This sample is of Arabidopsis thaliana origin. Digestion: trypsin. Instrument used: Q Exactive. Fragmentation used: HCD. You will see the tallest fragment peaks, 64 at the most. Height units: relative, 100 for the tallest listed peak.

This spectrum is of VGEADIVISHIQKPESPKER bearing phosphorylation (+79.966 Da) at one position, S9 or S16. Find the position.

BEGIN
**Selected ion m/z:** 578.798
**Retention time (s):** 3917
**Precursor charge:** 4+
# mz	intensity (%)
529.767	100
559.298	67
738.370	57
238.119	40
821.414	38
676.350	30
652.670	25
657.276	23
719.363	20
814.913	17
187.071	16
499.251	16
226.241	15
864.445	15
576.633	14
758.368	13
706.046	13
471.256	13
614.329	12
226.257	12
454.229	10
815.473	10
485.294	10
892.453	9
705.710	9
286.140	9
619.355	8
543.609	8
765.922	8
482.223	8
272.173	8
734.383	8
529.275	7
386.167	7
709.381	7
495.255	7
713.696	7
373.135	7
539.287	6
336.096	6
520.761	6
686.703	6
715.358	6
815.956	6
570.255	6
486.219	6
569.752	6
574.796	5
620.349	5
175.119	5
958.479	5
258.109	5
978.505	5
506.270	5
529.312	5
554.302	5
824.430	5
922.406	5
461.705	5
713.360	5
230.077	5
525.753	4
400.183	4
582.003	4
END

Localized to S16: VGEADIVISHIQKPES[+79.9663]PKER. Ion(s) y_7++ at 461.705, y_8++ at 525.753 and y_7 at 922.406: match for S16, no match for S9.

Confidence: secure
Peak labels: 175.119 y_1, 258.109 internal-GEA, 286.140 b_3, 373.135 internal-GEAD, 461.705 y_7++, 525.753 y_8++, 529.312 y_4, 543.609 y_13+++, 554.302 parent-H3PO4++++, 576.633 y_14+++, 614.329 y_15+++, 652.670 y_16+++, 676.350 y_17+++, 709.381 y_12-H3PO4++, 713.360 b_19+++, 713.696 b_19+++ isotope, 719.363 y_18+++, 738.370 y_19+++, 758.368 y_12++, 765.922 y_13-H3PO4++, 814.913 y_13++, 824.430 y_7-H3PO4, 864.445 y_14++, 922.406 y_7, 978.505 y_16++